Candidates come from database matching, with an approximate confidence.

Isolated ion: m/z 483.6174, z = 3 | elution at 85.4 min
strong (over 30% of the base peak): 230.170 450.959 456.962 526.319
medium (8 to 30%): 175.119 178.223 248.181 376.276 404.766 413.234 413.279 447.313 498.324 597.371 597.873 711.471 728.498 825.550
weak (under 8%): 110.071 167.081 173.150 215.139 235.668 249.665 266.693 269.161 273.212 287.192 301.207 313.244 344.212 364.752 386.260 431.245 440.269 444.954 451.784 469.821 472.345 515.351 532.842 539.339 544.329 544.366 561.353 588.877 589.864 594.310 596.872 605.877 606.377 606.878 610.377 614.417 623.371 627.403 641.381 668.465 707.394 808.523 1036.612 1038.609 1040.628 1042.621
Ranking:
1. (tmt)-GGS(ph)LPPVK(tmt)R	99%
PTMs: a TMT 6/10/11-plex tag on the N-terminus, phosphorylation on S3 and a TMT 6/10/11-plex tag on K8
Precursor error: -1.0 ppm
Cleavages seen: 7 of 8
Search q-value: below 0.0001
From protein: Metastasis-associated protein MTA1 (Mta1, Q8K4B0)
Organism: Mus musculus
Residues whose order the peaks leave open: P6-V7
Assigned peaks: y1 (175.119), y2++ (266.693), y4 (728.498), y4++ (364.752), y5 (825.550), y5++ (413.279), y6++ (469.821), b1 (287.192), b2 (344.212), y2-NH3 (515.351), y3-NH3 (614.417), y4-NH3 (711.471), y5-NH3 (808.523), y5-NH3++ (404.766), y8-H3PO4++ (532.842), b3-H3PO4 (413.234), b4-H3PO4 (526.319), b5-H3PO4 (623.371), b8-H3PO4++ (588.877), precursor-H3PO4+++ (450.959), tag ion (230.170)

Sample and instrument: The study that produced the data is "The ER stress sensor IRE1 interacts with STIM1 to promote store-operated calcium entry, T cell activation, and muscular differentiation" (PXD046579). Source organism: Mus musculus. Phosphoproteomic comparison of IRE1 knockout mouse embryonic fibroblasts with knockout cells re-expressing HA-tagged IRE1, grown in 25 mM glucose medium. Biological replicates of both genotypes were TMT-labelled, pooled and analysed in a single multiplexed run after phosphopeptide enrichment. Recorded for this sample: strain: mouse embryonic fibroblasts; material: cells; medium: 25 mM glucose medium; extract: Fe-NTA phosphopeptide enrichment; mixed genotypes: IRE1 knockout and IRE1 knockout with IRE1-HA re-expression. Peptides were generated by digestion with trypsin. Recorded with HCD fragmentation (instrument: Orbitrap Fusion Lumos).